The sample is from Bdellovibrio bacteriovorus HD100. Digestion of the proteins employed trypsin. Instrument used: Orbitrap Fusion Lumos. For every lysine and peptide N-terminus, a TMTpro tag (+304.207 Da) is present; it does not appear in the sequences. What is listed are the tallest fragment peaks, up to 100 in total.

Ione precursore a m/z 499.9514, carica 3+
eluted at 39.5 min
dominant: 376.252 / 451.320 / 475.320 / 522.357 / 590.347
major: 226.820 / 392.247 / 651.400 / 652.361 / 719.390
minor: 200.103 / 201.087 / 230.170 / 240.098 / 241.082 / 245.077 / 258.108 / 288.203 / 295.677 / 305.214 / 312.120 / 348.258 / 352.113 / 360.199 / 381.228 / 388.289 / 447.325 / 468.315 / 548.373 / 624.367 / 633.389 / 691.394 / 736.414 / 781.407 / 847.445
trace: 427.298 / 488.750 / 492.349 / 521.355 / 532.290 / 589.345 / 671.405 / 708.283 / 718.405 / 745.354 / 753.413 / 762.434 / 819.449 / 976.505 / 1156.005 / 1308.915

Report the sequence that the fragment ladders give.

A neutral mass of 1496.832 Da follows from the precursor at m/z 499.9514 with charge 3+.

Series: y; read from: C-terminus; start: water plus a proton (19.018):
y1 451.320: +432.302 = K(+304.21)
y2 522.357: +71.037 = A
y3 651.400: +129.043 = E
Remaining mass between the last y ion and MH+: 846.44 = unidentified residues

Beginning at a proton (1.007), read the b ions from the N-terminus:
b1 376.252: +375.245 = A with the terminal +304.21
b2 475.320: +99.068 = V
b3 590.347: +115.027 = D
b4 719.390: +129.043 = E
b5 847.445: +128.055 = Q
Gap from the last b ion to MH+ - H2O: 632.38 = unidentified residues

Record: peptide AVDEQEAK, matched; mass 1496.833 Da, calculated.

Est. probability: 99%
Fragment assignments:
m/z 451.32: y1
m/z 522.36: y2
m/z 651.40: y3
m/z 376.25: b1
m/z 475.32: b2
m/z 590.35: b3
m/z 719.39: b4
m/z 847.45: b5
m/z 633.39: y3-H2O
m/z 762.43: y4-NH3
m/z 381.23: y4-H2O^2
m/z 348.26: a1
m/z 447.33: a2
m/z 691.39: a4
m/z 819.45: a5
m/z 201.09: internal EA
m/z 240.10: internal EQ-H2O
m/z 245.08: internal DE
m/z 258.11: internal EQ
m/z 305.21: tag ion